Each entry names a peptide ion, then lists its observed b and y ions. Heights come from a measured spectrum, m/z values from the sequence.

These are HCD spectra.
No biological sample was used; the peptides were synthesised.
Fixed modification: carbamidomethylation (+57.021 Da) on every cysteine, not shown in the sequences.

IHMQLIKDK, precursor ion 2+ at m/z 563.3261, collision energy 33
147.113	16	y1+
251.150	78	b2+
262.140	28	y2+
382.191	20	b3+
390.235	24	y3+
438.255	1	y7++
490.273	3	b8++
503.319	11	y4+
506.784	100	y8++
510.249	16	b4+
616.403	9	y5+
623.333	21	b5+
736.417	8	b6+
744.461	14	y6+
875.502	73	y7+
979.539	3	b8+
1012.561	4	y8+

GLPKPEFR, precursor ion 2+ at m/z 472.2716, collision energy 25
171.113	5	b2+
175.119	1	y1+
322.187	13	y2+
338.692	2	y5++
387.219	100	y6++
443.761	2	y7++
548.283	52	y4+
622.356	6	b6+
676.378	5	y5+
773.430	27	y6+

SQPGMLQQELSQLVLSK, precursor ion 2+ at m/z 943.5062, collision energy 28
147.113	1	y1+
216.098	7	b2+
234.145	5	y2+
347.229	8	y3+
446.297	3	y4+
501.213	2	b5+
559.381	2	y5+
614.297	2	b6+
774.472	4	y7+
835.961	100	y15++
887.556	3	y8+
1016.599	3	y9+
1112.541	2	b10+
1144.657	5	y10+
1272.716	5	y11+
1385.800	4	y12+
1670.915	3	y15+

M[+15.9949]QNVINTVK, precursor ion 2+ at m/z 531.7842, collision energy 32
147.113	81	y1+
246.181	43	y2+
276.101	65	b2+
347.229	41	y3+
390.144	34	b3+
461.272	85	y4+
489.213	51	b4+
574.356	97	y5+
602.297	19	b5+
673.424	47	y6+
716.340	8	b6+
787.467	100	y7+
915.526	13	y8+